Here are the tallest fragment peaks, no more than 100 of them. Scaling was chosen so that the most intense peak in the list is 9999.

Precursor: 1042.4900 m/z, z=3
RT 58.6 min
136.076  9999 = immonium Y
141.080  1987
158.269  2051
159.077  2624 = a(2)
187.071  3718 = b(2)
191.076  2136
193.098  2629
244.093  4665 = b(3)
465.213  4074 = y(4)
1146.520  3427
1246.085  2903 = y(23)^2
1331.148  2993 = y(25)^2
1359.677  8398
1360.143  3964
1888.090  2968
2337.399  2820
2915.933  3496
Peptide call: DAGYGGISLAVEGPSKVDIQTEDLEDGTC(+57.02)K as its M+1 isotope - toss-up, 55%
Observed mass: 3124.448 Da (M+1 peak)

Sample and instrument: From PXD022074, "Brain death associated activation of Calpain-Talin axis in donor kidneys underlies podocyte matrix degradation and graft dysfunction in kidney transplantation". The sample comes from Homo sapiens. Sample conditions: run type: fraction series; material: kidney cortex biopsy, pooled; fraction: gel slice 04. Enzyme: trypsin. The mass spectrometer was Q Exactive HF.